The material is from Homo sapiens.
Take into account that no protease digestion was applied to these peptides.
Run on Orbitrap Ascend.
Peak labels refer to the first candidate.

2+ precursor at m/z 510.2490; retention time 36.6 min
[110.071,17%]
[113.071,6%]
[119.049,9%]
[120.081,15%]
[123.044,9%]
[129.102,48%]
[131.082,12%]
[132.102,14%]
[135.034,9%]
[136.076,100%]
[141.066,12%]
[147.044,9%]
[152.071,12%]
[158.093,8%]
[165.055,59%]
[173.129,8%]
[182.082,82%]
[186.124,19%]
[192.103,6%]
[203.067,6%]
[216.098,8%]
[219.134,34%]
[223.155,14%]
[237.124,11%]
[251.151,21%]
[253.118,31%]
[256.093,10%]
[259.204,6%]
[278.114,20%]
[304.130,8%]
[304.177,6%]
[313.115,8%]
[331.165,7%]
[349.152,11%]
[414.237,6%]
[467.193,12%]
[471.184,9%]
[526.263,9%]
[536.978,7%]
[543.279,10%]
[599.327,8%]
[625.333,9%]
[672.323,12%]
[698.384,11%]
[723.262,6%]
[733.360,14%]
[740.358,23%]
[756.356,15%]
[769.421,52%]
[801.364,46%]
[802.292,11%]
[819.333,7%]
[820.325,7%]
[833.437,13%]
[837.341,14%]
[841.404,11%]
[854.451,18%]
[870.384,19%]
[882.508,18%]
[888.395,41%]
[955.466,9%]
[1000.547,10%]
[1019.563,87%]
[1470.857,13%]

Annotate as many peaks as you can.
y1 (132.102) | y2 (219.134) | b4 (414.237) | b5 (543.279) | b6 (672.323) | b7 (801.364) | b8 (888.395) | b8-H2O (870.384)

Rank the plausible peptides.
KADVEEESL (99%)